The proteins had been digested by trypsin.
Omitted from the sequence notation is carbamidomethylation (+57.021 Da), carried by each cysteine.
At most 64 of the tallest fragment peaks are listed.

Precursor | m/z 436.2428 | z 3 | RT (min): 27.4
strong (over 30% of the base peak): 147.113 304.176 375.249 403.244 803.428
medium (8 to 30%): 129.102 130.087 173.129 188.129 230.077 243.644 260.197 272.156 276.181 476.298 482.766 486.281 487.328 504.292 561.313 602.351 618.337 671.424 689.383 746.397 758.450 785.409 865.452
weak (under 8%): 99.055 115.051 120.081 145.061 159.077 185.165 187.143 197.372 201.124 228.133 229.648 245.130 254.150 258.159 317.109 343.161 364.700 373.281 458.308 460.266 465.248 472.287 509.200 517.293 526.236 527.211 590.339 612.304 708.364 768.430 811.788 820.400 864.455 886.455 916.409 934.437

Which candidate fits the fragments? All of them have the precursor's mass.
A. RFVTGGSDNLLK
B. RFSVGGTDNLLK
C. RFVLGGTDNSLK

Final answer: A, RFVTGGSDNLLK.

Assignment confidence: 99%
Labelled peaks: 147.113: y1, 260.197: y2, 373.281: y3, 187.143: y3(2+), 487.328: y4, 602.351: y5, 689.383: y6, 746.397: y7, 803.428: y8, 304.176: b2, 403.244: b3, 504.292: b4, 561.313: b5, 618.337: b6, 820.400: b8, 934.437: b9, 129.102: y1-H2O, 130.087: y1-NH3, 364.700: y7-H2O(2+), 785.409: y8-H2O, 886.455: y9-H2O, 486.281: b4-H2O, 243.644: b4-H2O(2+), 272.156: b5-H2O(2+), 276.181: a2, 375.249: a3, 476.298: a4, 590.339: a6, 115.051: internal GG, 145.061: internal GS, 159.077: internal TG, 173.129: internal VT-CO, 201.124: internal VT, 228.133: internal NL, 230.077: internal DN, 317.109: internal SDN, 343.161: internal DNL, 120.081: immonium F